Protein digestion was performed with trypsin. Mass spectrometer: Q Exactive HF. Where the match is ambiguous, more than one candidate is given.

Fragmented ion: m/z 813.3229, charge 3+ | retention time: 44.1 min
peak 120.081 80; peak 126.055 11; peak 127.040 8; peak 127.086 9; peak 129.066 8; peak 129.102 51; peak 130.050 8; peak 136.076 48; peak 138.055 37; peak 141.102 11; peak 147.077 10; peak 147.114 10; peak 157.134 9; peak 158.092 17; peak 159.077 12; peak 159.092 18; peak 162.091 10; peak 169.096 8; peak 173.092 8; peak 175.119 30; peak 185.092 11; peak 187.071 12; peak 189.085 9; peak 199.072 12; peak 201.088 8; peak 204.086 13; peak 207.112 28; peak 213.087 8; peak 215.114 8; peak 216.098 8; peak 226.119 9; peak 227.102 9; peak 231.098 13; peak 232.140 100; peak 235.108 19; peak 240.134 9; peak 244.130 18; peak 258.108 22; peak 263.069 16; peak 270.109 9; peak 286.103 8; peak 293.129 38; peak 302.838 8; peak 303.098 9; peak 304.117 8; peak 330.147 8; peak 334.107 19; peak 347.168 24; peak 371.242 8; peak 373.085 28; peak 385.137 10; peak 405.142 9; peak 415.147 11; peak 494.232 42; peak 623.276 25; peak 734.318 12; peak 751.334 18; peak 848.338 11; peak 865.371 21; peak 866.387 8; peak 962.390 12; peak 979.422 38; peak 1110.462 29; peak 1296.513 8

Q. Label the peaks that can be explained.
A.
- 175.119: y1 +R
- 232.140: y2 +G
- 347.168: y3 +D
- 494.232: y4 +F
- 623.276: y5 +E
- 751.334: y6 +Q
- 865.371: y7 +N
- 979.422: y8 +N
- 1110.462: y9 +M
- 1296.513: y11 +DA
- 235.108: b2 +FS
- 158.092: y1-NH3
- 215.114: y2-NH3
- 330.147: y3-NH3
- 734.318: y6-NH3
- 848.338: y7-NH3
- 962.390: y8-NH3
- 207.112: a2
- 159.077: int AD-CO
- 173.092: int EA-CO
- 187.071: int AD
- 201.088: int EA
- 213.087: int TE-H2O
- 231.098: int TE
- 258.108: int QE
- 263.069: int M[+15.9949]D
- 334.107: int AM[+15.9949]D
- 405.142: int DAAM[+15.9949]
- 120.081: immonium F

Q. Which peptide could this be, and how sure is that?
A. FSSDTEADAAM[+15.9949]DAMNNQEFDGR
Match probability: 99%

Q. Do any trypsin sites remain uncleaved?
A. No site was missed.

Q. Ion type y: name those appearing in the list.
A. y1, y2, y3, y4, y5, y6, y7, y8, y9 and y11.